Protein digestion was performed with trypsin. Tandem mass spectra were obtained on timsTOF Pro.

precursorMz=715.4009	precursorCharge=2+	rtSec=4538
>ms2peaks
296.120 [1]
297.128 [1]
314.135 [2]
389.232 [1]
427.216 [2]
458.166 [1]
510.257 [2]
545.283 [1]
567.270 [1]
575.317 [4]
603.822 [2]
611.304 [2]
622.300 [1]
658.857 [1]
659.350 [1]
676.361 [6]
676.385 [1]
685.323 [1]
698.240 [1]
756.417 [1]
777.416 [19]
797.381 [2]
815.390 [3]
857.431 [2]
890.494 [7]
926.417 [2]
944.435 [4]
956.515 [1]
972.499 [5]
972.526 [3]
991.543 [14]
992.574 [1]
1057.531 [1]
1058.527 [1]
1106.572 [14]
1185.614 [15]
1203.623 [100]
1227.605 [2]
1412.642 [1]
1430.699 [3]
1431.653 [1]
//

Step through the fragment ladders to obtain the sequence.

The precursor ion (m/z 715.4009, charge 2+) has a neutral mass of 1428.787 Da.

y-ion series, C-terminus onward, starting at 19.018 (water plus a proton):
y? 575.317: +556.299 = a gap of unknown composition
y? 676.361: +101.044 = T
y? 777.416: +101.055 = T
y? 890.494: +113.078 = L/I
y? 991.543: +101.049 = T
y? 1106.572: +115.029 = D
y? 1203.623: +97.051 = P
Mass difference, last y ion to MH+: 226.17 = a mass that would fit L/I + L/I

These steps get as far as {226.17}PDTLTT{556.299}, leaving the gaps open. Mass does not tell L from I, so L stands for either.

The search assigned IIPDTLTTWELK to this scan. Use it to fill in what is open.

226.17 Da is II, whose residues add up to 226.168.
556.299 Da is WELK, whose residues add up to 556.301.
The peptide's calculated mass is 1428.786 Da.

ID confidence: very strong
Annotated peaks:
314.135: int. PDT
427.216: int. IPDT
575.317: y4
658.857: y11^2
676.361: y5
777.416: y6
890.494: y7
991.543: y8
1106.572: y9
1185.614: y10-18
1203.623: y10